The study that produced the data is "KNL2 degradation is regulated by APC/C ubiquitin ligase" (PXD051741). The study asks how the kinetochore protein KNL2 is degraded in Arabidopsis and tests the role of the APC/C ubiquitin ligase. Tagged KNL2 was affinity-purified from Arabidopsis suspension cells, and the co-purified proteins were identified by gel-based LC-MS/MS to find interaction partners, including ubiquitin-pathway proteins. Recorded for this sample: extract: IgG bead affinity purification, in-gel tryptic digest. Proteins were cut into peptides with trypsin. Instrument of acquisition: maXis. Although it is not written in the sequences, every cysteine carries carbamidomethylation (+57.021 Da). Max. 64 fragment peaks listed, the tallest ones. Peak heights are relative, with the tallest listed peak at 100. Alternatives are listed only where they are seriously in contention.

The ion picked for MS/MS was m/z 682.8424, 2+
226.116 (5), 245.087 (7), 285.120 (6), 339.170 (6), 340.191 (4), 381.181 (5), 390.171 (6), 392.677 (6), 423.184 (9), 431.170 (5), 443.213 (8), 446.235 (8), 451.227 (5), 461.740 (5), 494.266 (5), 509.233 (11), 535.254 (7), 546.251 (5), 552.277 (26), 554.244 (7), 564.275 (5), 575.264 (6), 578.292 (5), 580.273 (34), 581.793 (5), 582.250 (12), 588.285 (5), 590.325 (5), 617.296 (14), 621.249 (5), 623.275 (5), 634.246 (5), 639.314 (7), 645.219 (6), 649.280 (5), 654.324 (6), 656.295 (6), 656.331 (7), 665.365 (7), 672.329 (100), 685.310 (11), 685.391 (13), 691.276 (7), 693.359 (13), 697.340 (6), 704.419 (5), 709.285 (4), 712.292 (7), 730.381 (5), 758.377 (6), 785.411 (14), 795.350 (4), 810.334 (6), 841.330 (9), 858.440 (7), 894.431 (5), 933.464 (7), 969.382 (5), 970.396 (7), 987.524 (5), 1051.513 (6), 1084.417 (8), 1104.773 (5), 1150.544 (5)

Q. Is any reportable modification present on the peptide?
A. The answer is no.

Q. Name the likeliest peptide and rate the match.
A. ALEEHIPESPSR
Probability: 0.99

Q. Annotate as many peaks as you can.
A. 446.235 is y4; 672.329 is y6; 785.411 is y7; 461.740 is y8(2+); 1051.513 is y9; 443.213 is b4; 580.273 is b5; 693.359 is b6; 552.277 is b10(2+); 654.324 is y6-18; 451.227 is b8-18(2+); 665.365 is a6; 509.233 is int(LEEH)

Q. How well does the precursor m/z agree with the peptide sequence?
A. Calc. m/z 682.8439, error -2.2 ppm.

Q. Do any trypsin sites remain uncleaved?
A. Zero missed sites.